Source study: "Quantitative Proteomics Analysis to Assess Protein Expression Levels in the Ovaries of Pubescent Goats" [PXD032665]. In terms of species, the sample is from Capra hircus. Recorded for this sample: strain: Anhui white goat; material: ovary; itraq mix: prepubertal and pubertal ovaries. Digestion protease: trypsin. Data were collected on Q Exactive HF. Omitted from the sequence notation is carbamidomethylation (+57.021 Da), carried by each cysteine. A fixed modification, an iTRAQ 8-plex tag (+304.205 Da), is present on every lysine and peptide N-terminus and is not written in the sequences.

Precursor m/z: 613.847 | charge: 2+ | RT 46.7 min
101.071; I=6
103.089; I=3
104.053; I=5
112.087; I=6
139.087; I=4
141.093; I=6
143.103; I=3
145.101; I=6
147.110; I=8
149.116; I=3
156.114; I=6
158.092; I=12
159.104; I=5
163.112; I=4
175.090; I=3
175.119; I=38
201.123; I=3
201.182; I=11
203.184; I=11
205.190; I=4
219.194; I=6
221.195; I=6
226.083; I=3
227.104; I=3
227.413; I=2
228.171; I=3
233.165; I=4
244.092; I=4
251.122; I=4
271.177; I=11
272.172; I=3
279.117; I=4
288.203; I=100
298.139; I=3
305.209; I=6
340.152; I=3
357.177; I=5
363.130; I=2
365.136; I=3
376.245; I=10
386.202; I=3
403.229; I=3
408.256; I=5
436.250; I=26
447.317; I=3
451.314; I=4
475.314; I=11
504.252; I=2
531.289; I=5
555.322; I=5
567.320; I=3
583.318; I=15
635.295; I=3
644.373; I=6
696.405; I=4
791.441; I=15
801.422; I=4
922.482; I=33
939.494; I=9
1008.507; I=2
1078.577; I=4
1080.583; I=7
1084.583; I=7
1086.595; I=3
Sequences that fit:
  MFLQDLR, probability 0.99
Molecular formula: C48[13C]7H91N14[15N]O14S; Calculated monoisotopic mass: 1225.6796 Da; Share of listed intensity explained: 55%; Neutral mass: 1225.679 Da
Explained peaks: 101.071 = imm Q | 104.053 = imm M | 112.087 = imm R-NH3 | 158.092 = y1-NH3+ | 175.119 = y1+ | 244.092 = int QD | 271.177 = y2-NH3+ | 288.203 = y2+ | 357.177 = int LQD | 386.202 = y3-NH3+ | 403.229 = y3+ | 408.256 = a1+ | 436.250 = b1+ | 531.289 = y4+ | 555.322 = a2+ | 583.318 = b2+ | 644.373 = y5+ | 696.405 = b3+ | 791.441 = y6+ | 939.494 = b5+